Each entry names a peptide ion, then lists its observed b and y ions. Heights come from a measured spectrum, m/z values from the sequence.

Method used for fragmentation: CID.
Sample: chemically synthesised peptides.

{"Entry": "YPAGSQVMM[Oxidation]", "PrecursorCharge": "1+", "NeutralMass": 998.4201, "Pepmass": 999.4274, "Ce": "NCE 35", "ms2": [[297.094, 60, "y2"], [332.160, 10, "b3"], [389.182, 30, "b4"], [396.162, 40, "y3"], [476.214, 40, "b5"], [524.221, 60, "y4"], [604.273, 320, "b6"], [611.253, 40, "y5"], [668.274, 310, "y6"], [703.341, 839, "b7"], [739.311, 140, "y7"], [834.381, 999, "b8"], [836.364, 220, "y8"]]}

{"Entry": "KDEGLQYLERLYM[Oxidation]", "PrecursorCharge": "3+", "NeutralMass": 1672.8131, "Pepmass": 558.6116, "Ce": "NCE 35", "ms2": [[166.053, 67, "y1"], [329.117, 348, "y2"], [336.172, 45, "b6^2+"], [364.176, 11, "y5^2+"], [417.703, 123, "b7^2+"], [420.718, 90, "y6^2+"], [442.201, 56, "y3"], [474.245, 180, "b8^2+"], [502.250, 135, "y7^2+"], [538.767, 67, "b9^2+"], [543.277, 79, "b5"], [598.302, 101, "y4"], [616.817, 180, "b10^2+"], [671.336, 123, "b6"], [673.359, 808, "b11^2+"], [727.344, 404, "y5"], [754.891, 999, "b12^2+"], [834.399, 135, "b7"], [840.428, 90, "y6"], [947.483, 11, "b8"], [1003.492, 67, "y7"]]}

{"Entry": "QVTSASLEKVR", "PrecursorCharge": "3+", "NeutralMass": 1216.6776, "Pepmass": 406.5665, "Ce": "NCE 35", "ms2": [[175.119, 40, "y1"], [201.645, 40, "y3^2+"], [228.134, 30, "b2"], [266.166, 30, "y4^2+"], [274.187, 90, "y2"], [322.708, 80, "y5^2+"], [366.224, 220, "y6^2+"], [402.282, 100, "y3"], [445.259, 500, "y8^2+"], [487.251, 30, "b5"], [495.783, 999, "y9^2+"], [522.290, 10, "b10^2+"], [531.325, 200, "y4"], [545.317, 30, "y10^2+"], [644.409, 40, "y5"], [731.441, 20, "y6"]]}

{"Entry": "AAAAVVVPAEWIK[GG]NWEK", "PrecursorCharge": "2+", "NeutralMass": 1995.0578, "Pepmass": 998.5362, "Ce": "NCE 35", "ms2": [[285.156, 20, "b4"], [384.224, 140, "b5"], [462.235, 20, "y3"], [483.293, 280, "b6"], [576.278, 50, "y4"], [582.361, 160, "b7"], [707.859, 50, "y10^2+"], [750.451, 10, "b9"], [757.394, 40, "y11^2+"], [806.928, 30, "y12^2+"], [818.416, 60, "y5"], [856.462, 10, "y13^2+"], [879.493, 20, "b10"], [927.499, 20, "y15^2+"], [931.500, 40, "y6"], [963.018, 10, "y16^2+"], [1065.573, 10, "b11"], [1117.579, 60, "y7"], [1178.657, 20, "b12"], [1246.621, 30, "y8"], [1317.659, 20, "y9"], [1414.711, 999, "y10"], [1420.795, 20, "b13"], [1513.780, 210, "y11"], [1612.848, 110, "y12"], [1711.917, 10, "y13"]]}

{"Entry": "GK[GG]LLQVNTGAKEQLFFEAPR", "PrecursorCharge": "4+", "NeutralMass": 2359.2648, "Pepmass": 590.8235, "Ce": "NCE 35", "ms2": [[272.172, 50, "y2"], [300.167, 50, "b2"], [310.164, 280, "y5^2+"], [327.700, 70, "b5^2+"], [343.209, 220, "y3"], [377.235, 100, "b6^2+"], [383.698, 200, "y6^2+"], [413.251, 90, "b3"], [422.228, 20, "y10^3+"], [434.256, 60, "b7^2+"], [440.240, 40, "y7^2+"], [451.921, 20, "b12^3+"], [472.251, 450, "y4"], [484.780, 170, "b8^2+"], [494.607, 40, "b13^3+"], [498.596, 80, "y13^3+"], [504.269, 40, "y8^2+"], [513.291, 30, "b9^2+"], [526.335, 340, "b4"], [532.302, 200, "b14^3+"], [536.611, 130, "y14^3+"], [548.809, 50, "b10^2+"], [568.790, 30, "y9^2+"], [569.634, 190, "y15^3+"], [581.325, 110, "b15^3+"], [612.857, 50, "b11^2+"], [619.320, 829, "y5"], [630.348, 140, "b16^3+"], [632.838, 80, "y10^2+"], [650.014, 80, "y17^3+"], [654.393, 160, "b5"], [668.356, 150, "y11^2+"], [673.362, 160, "b17^3+"], [677.378, 20, "b12^2+"], [687.709, 30, "y18^3+"], [696.867, 440, "y12^2+"], [729.392, 20, "b19^3+"], [741.407, 190, "b13^2+"], [747.391, 110, "y13^2+"], [753.462, 140, "b6"], [766.388, 170, "y6"], [768.422, 20, "y19^3+"], [797.949, 999, "b14^2+"], [804.412, 240, "y14^2+"], [853.947, 60, "y15^2+"], [867.505, 50, "b7"], [871.483, 250, "b15^2+"], [879.472, 10, "y7"], [945.018, 60, "b16^2+"]]}

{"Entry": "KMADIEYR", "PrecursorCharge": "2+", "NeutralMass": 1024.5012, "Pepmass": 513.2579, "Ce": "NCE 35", "ms2": [[175.119, 30, "y1"], [260.143, 50, "b2"], [331.180, 30, "b3"], [338.182, 809, "y2"], [383.690, 20, "y6^2+"], [446.207, 230, "b4"], [449.210, 40, "y7^2+"], [467.225, 110, "y3"], [559.291, 40, "b5"], [580.309, 430, "y4"], [688.333, 390, "b6"], [695.336, 200, "y5"], [766.373, 869, "y6"], [851.397, 30, "b7"], [897.413, 999, "y7"]]}

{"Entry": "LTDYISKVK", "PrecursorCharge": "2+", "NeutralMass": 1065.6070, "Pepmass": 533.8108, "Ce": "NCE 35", "ms2": [[215.139, 180, "b2"], [246.181, 60, "y2"], [330.166, 140, "b3"], [369.231, 60, "y6^2+"], [374.276, 60, "y3"], [426.745, 380, "y7^2+"], [460.758, 30, "b8^2+"], [461.308, 490, "y4"], [477.269, 739, "y8^2+"], [493.229, 170, "b4"], [574.392, 480, "y5"], [606.313, 80, "b5"], [693.345, 30, "b6"], [737.456, 420, "y6"], [821.440, 40, "b7"], [852.483, 999, "y7"], [920.509, 220, "b8"], [953.530, 180, "y8"]]}

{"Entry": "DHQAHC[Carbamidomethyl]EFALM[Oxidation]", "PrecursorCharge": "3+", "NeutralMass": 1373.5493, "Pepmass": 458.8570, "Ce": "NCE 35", "ms2": [[166.053, 190, "y1"], [279.137, 60, "y2"], [439.664, 70, "b7^2+"], [452.189, 10, "b4"], [513.198, 50, "b8^2+"], [548.717, 559, "b9^2+"], [561.739, 30, "y9^2+"], [605.259, 999, "b10^2+"], [1096.427, 20, "b9"]]}

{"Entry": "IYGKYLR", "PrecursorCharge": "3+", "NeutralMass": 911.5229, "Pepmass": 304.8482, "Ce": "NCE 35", "ms2": [[175.119, 70, "y1"], [226.137, 40, "y3^2+"], [277.155, 70, "b2"], [288.203, 30, "y2"], [290.184, 20, "y4^2+"], [318.695, 420, "y5^2+"], [400.227, 999, "y6^2+"], [451.266, 50, "y3"]]}